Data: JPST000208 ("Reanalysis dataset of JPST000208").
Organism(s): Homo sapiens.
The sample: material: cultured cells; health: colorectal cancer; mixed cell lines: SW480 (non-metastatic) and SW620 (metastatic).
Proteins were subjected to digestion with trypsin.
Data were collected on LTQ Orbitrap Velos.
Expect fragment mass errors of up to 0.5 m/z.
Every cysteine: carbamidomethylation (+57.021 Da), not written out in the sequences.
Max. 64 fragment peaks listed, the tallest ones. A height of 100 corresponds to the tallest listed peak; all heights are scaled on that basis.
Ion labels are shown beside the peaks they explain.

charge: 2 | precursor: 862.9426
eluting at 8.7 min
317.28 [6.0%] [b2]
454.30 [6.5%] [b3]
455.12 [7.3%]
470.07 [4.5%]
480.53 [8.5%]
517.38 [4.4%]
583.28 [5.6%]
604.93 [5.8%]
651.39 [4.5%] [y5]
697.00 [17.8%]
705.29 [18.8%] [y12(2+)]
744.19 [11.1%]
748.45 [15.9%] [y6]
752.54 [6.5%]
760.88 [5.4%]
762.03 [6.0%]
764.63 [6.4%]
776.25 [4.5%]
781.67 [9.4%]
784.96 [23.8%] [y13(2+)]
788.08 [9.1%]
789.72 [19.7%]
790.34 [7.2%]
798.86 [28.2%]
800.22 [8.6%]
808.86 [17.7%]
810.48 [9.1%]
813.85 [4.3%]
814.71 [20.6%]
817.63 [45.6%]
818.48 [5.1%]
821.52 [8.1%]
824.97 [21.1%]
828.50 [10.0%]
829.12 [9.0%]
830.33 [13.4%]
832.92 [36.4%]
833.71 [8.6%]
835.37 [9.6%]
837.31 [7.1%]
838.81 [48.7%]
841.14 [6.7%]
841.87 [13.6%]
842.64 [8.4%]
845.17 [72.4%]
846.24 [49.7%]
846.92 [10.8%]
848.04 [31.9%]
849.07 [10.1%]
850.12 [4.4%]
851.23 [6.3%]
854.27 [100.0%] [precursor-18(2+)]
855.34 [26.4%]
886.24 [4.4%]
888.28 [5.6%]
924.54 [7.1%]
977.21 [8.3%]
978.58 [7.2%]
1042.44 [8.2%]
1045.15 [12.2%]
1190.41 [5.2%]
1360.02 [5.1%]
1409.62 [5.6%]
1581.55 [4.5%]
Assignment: RCHQGPIKPYQQGR
ID confidence: 0.95
Competing matches: none close
Modifications: only the fixed ones; Calculated monoisotopic mass: 1723.8689 Da; Explained intensity: 19%; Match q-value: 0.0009; Species: Homo sapiens